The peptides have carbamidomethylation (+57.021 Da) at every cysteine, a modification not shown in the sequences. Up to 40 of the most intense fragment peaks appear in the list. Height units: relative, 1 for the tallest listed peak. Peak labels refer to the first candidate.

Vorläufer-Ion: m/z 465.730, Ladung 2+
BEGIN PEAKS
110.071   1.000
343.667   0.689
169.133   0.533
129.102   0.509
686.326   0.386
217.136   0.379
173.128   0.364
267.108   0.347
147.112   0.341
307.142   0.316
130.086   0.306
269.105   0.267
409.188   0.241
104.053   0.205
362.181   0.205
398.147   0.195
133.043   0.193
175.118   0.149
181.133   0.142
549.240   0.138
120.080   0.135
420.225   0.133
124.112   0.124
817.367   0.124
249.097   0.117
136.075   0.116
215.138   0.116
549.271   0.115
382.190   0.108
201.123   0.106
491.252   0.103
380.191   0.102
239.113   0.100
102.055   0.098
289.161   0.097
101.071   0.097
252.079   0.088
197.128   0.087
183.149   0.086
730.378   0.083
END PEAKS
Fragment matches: y1 at 147.112, y2 at 307.142, y3 at 420.225, y4 at 549.271, y5 at 686.326, y5(2+) at 343.667, y6 at 817.367, y6(2+) at 409.188, b3 at 382.190, y1-18 at 129.102, y1-17 at 130.086, a2 at 217.136, internal HE-28 at 239.113, internal HE-18 at 249.097, internal HE at 267.108, internal MH at 269.105, internal HEI-18 at 362.181, internal HEI at 380.191, internal MHE at 398.147, immonium E at 102.055, immonium M at 104.053, immonium H at 110.071, immonium C(cam) at 133.043
Candidates, best first:
- IMHEICK	0.99
Chemical formula: C39H67N11O11S2 | Explained intensity: 72% | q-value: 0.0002 | From protein: Pyruvate kinase (Bma-pyk-1, A0A0K0JAY7) | Neutral mass: 929.445 Da | Residues whose order the peaks leave open: none

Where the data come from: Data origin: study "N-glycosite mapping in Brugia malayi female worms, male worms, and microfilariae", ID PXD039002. The analysed material came from Brugia malayi. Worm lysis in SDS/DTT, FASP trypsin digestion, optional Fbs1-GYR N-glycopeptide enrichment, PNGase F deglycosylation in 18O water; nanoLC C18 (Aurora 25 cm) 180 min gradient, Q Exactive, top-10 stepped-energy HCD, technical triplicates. Conditions of this sample: material: whole worms; time: adult male; treatment: PNGase F deglycosylation in 18O water; extract: total tryptic peptides (no enrichment). Enzyme: trypsin. Instrument of acquisition: Q Exactive.